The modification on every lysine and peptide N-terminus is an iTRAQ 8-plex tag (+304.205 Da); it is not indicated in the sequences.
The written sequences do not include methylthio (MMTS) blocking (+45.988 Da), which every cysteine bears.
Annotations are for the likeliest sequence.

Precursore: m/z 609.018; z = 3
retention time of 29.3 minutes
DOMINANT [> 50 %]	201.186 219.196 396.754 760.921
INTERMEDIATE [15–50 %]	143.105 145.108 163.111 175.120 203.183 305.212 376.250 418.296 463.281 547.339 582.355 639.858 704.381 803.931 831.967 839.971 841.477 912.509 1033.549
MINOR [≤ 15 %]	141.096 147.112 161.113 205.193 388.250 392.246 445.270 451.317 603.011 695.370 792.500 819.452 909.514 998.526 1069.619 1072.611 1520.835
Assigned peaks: y4++ 396.754, y10++ 704.381, y9++ 639.858, b1 418.296, b7 1033.549, tag ion 305.212, y1 175.120, b2 547.339, y10-H2O++ 695.370, precursor-H2O+++ 603.011, b5 819.452, y4 792.500
Assignment: LEGTNVDQGKR (98%)
Theoretical neutral mass: 1824.0315 Da; Share of listed intensity explained: 30%; Backbone bonds with an ion: 5 of 10; Order not fixed by the main ion series: G3-N5, V6-D7, Q8-K10

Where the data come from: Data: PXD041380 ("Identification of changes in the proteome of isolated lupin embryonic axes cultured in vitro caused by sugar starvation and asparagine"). Species in the dataset: Lupinus albus and Lupinus mutabilis. The study asks how sugar starvation and asparagine feeding change the proteome of lupin embryonic axes, with a focus on lipid breakdown, peroxisomes and autophagy. Embryonic axes of white lupin and Andean lupin were isolated from imbibed seeds and cultured for 96 h in the dark on Heller medium with or without 60 mM sucrose, each with or without 35 mM asparagine. Proteins were compared by multiplexed iTRAQ labelling in three independent experiments. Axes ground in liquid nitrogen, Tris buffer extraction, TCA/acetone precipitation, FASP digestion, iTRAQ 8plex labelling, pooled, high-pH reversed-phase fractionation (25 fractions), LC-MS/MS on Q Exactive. Sample details: material: embryonic axes; time: 96 h in vitro culture; medium: Heller medium. Digestion enzyme: trypsin. MS used: Q Exactive.